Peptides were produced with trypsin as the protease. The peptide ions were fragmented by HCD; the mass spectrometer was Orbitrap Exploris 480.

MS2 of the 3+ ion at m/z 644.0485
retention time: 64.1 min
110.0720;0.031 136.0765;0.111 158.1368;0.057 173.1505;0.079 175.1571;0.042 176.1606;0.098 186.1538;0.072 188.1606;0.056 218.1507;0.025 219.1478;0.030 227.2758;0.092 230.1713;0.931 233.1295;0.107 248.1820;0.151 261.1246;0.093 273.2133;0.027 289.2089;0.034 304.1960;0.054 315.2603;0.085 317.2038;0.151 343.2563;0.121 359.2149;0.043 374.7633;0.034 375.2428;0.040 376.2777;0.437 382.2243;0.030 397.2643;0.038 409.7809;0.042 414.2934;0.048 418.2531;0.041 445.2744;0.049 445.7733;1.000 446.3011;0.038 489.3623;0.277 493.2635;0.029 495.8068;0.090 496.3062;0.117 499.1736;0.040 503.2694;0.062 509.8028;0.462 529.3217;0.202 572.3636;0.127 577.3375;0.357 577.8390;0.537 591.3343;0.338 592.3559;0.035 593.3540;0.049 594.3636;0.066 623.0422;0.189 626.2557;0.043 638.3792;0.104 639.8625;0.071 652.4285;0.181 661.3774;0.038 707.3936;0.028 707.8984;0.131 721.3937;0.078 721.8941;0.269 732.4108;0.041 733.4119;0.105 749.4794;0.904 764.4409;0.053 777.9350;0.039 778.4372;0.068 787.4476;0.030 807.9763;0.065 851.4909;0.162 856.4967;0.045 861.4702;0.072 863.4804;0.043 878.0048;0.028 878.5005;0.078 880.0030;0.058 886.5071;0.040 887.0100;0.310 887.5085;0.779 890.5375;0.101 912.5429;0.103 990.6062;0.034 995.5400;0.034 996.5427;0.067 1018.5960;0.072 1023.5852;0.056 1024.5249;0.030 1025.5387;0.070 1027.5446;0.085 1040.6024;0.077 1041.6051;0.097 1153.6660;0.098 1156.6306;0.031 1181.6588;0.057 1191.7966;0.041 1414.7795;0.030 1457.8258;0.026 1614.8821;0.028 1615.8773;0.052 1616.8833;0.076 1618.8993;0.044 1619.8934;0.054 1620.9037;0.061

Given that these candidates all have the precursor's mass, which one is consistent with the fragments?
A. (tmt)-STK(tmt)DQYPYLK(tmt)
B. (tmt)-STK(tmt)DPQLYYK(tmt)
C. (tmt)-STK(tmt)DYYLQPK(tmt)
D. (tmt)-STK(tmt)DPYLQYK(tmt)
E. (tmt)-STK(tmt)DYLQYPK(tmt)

Answer: A

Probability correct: 0.99
Labelled peaks: b4++ at 445.7733, cleaved tag at 230.1713, y4+ at 749.4794, b5++ at 509.8028, y1+ at 376.2777, b6++ at 591.3343, y2+ at 489.3623, y3+ at 652.4285, b1+ at 317.2038, imm. Y at 136.0765, p-NH3+++ at 638.3792, y5+ at 912.5429, b4+ at 890.5375, a6+ at 1153.6660, y6+ isotope at 1041.6051, b8++ at 721.3937, y6+ at 1040.6024, b5+ at 1018.5960, b7++ at 639.8625, b9++ isotope at 778.4372, b6+ at 1181.6588, y6-NH3+ at 1023.5852, b2+ at 418.2531, y4++ at 375.2428, b9++ at 777.9350, a5+ at 990.6062, a1+ at 289.2089